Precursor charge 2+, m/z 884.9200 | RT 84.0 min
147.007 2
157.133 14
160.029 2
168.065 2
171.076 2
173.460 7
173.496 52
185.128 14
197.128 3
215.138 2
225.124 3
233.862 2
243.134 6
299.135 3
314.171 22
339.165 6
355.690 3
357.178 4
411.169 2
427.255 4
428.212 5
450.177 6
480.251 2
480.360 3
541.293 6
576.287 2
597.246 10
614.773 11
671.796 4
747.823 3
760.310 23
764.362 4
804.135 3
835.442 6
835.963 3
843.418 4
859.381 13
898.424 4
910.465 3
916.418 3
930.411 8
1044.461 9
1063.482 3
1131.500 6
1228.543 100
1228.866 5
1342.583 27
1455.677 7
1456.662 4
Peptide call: AIELNPSNAVYFC(+58.01)NR (99%)
Mods: carboxymethylation on C13
Molecular formula: C77H117N21O25S
Mass error: +0.2 ppm
Explained intensity: 71%
Bond coverage: 11 of 14
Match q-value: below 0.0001
Measured neutral mass: 1767.825 Da
Order not fixed by the main ion series: A1-I2, C13-R15
Interpreted peaks:
y3 +C(+58.01)NR	450.177
y4 +F	597.246
y5 +Y	760.310
y6 +V	859.381
y7 +A	930.411
y8 +N	1044.461
y9 +S	1131.500
y10 +P	1228.543
y10²⁺	614.773
y11 +N	1342.583
y11²⁺	671.796
y12 +L	1455.677
b2 +AI	185.128
b3 +E	314.171
b4 +L	427.255
b5 +N	541.293
b9	910.465
a2	157.133
int(IE-CO)	215.138
int(IE-H2O)	225.124
int(IE)	243.134
int(NPS)	299.135
int(ELN-H2O)	339.165
int(ELN)	357.178

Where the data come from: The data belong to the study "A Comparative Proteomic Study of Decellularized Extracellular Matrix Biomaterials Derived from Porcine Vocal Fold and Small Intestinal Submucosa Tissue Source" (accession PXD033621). Sample species: Sus scrofa. Experimental condition: material: vocal fold; treatment: decellularized. enzyme=trypsin. Acquired on Orbitrap Fusion.